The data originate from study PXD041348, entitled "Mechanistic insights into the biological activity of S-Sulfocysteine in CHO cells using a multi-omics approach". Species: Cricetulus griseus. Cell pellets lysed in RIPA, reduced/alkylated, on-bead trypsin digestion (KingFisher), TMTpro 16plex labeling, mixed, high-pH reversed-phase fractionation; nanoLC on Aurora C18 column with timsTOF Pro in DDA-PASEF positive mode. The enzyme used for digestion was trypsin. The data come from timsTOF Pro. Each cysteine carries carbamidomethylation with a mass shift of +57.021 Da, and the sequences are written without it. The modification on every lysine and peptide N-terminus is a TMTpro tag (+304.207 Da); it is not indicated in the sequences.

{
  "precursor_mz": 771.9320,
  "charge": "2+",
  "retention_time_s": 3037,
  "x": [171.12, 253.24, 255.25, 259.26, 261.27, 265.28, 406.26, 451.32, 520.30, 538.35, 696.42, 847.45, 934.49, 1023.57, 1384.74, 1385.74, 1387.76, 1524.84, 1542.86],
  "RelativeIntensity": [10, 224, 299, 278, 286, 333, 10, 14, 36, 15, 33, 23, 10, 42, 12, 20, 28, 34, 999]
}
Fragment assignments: {"406.26": "b1", "451.32": "y1", "520.30": "b2", "538.35": "y2", "696.42": "y4", "847.45": "b5", "934.49": "b6", "1023.57": "y7", "1542.86": "p"}
Candidates:
1. TNPTESASK, 90%
Mods: only the fixed ones; Molecular formula: C53[13C]14H113N13[15N]4O23; Precursor mass error: -3.4 ppm; Explained intensity: 44%; Neutral mass: 1541.849 Da; Order not fixed by the main ion series: P3-E5